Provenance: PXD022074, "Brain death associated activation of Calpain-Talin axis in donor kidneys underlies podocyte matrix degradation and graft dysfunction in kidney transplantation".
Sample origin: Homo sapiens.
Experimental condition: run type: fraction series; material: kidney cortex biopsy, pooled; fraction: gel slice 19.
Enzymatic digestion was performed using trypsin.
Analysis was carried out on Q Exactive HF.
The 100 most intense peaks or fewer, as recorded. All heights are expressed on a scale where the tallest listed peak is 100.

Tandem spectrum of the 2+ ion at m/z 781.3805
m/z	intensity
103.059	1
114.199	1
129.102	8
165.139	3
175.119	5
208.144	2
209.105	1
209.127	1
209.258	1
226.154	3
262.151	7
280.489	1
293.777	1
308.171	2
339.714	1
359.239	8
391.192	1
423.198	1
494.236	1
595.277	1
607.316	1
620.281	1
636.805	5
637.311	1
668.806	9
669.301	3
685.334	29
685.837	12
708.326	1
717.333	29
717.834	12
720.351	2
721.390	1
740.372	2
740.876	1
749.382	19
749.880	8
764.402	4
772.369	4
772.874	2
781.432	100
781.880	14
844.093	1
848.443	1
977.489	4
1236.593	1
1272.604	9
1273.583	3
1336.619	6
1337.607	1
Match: KPPM[Oxidation]DEKSLEESR
Posterior probability: 99%
Other candidates: -
PTMs: oxidation on M4 | Mass error: +0.7 ppm | Bonds covered: 9 of 12 | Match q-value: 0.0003 | Protein match: Glutathione S-transferase A2 (GSTA2, P09210)
Fragment assignments: y1 = 175.12, b2-H2O = 208.14, b2-NH3 = 209.13, b2 = 226.15, y2 = 262.15, y3 = 391.19, y10++ = 620.28, y11-CH4SO++ = 636.81, y11-CH4SO++ M+1 = 637.31, y11++ = 668.81, y12-CH4SO++ = 685.33, y12-CH4SO++ M+1 = 685.84, y12-H2O++ = 708.33, y12++ = 717.33, y12++ M+1 = 717.83, y6 = 720.35, prec-CH4SO++ = 749.38, prec-CH4SO++ M+1 = 749.88, prec-H2O++ = 772.37, prec-H2O++ M+1 = 772.87, y7 = 848.44, y8 = 977.49, y11-CH4SO = 1272.60, y11 = 1336.62